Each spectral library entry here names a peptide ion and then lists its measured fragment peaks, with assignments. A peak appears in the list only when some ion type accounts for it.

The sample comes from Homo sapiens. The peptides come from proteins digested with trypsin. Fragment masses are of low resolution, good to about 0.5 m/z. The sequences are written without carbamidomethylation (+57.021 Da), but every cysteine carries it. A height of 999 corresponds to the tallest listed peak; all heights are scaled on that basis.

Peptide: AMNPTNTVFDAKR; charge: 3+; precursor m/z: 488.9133
175.1:999 y1
636.3:620 y5
574.8:447 y10²⁺
950.5:297 y8
203.1:280 b2
374.2:275 y3
735.4:233 y6
637.2:219 y5+i
631.8:193 y11²⁺
157.1:189 y1-H2O
546.2:173 b10²⁺
1051.5:158 y9
836.4:149 y7
300.1:144 b3-NH3
951.5:141 y8+i
414.2:138 b4
526.2:136 y9²⁺
Confidence in the match: very high

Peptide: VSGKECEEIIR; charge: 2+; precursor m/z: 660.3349
948.4:999 y7
611.3:905 y10²⁺
567.2:679 y9²⁺
819.4:546 y6
651.3:455 precursor-H2O²⁺
949.4:350 y7+i
538.7:345 y8²⁺
175.1:298 y1
159.0:221 a2
1133.5:213 y9
820.4:200 y6+i
530.3:195 y4
187.1:188 b2
401.2:186 y3
501.2:184 b5
288.2:178 y2
372.1:138 b4
216.1:130 a3
355.2:125 b4-NH3
1134.5:121 y9+i
483.2:105 b5-H2O
Confidence in the match: very high

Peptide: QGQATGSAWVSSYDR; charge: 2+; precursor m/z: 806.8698
297.1:999 b3-NH3
1127.5:972 y10
627.2:856 y5
797.8:751 precursor-H2O²⁺
1228.6:733 y11
912.4:604 y7
726.3:569 y6
1299.6:547 y12
1128.5:503 y10+i
175.1:476 y1
983.4:465 y8
1229.5:419 y11+i
314.2:404 b3
1300.6:308 y12+i
157.1:279 y1-H2O
368.1:273 b4-NH3
1070.5:266 y9
540.2:255 y4
186.1:249 b2
913.4:206 y7+i
168.1:204 b2-H2O
469.2:200 b5-NH3
628.3:182 y5+i
367.2:174 b4-H2O
136.0:172 imm(Y)
984.5:170 y8+i
1071.4:164 y9+i
296.1:164 b3-H2O
453.2:153 y3
159.1:116 imm(W)
385.2:100 b4
1427.6:94 y13
Confidence in the match: very high